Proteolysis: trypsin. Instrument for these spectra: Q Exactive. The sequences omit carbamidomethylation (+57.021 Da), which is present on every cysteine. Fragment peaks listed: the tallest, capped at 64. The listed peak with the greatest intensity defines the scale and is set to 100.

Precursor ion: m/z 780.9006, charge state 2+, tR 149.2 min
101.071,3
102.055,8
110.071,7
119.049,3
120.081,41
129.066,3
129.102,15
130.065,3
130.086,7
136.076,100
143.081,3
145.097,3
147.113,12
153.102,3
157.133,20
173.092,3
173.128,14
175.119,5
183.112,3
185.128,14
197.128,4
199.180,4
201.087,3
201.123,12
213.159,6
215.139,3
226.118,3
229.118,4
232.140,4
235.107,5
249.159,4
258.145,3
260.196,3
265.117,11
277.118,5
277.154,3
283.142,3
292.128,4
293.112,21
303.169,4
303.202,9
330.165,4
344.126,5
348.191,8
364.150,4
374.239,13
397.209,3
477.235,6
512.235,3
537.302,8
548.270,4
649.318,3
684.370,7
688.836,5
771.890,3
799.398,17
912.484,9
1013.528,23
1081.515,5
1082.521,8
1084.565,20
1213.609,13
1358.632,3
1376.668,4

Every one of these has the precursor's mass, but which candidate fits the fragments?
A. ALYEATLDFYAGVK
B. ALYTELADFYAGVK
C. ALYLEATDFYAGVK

Option A.

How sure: confident, 99%
Explained peaks: 101.071 (internal AG-CO) | 102.055 (imm. E) | 120.081 (imm. F) | 129.066 (internal AG) | 129.102 (y1-H2O) | 130.086 (y1-NH3) | 136.076 (imm. Y) | 145.097 (internal AT-CO) | 147.113 (y1) | 157.133 (a2) | 173.092 (internal AT) | 185.128 (b2) | 197.128 (internal TL-H2O) | 201.087 (internal EA) | 201.123 (internal LD-CO) | 215.139 (internal TL) | 229.118 (internal LD) | 235.107 (internal YA) | 249.159 (internal LY-CO) | 265.117 (internal YE-CO) | 277.154 (internal LY) | 292.128 (internal YAG) | 293.112 (internal YE) | 303.202 (y3) | 330.165 (internal TLD) | 348.191 (b3) | 364.150 (internal YEA) | 374.239 (y4) | 477.235 (b4) | 537.302 (y5) | 548.270 (b5) | 649.318 (b6) | 684.370 (y6) | 688.836 (y12²⁺) | 771.890 (precursor-H2O²⁺) | 799.398 (y7) | 912.484 (y8) | 1013.528 (y9) | 1084.565 (y10) | 1213.609 (y11) | 1376.668 (y12)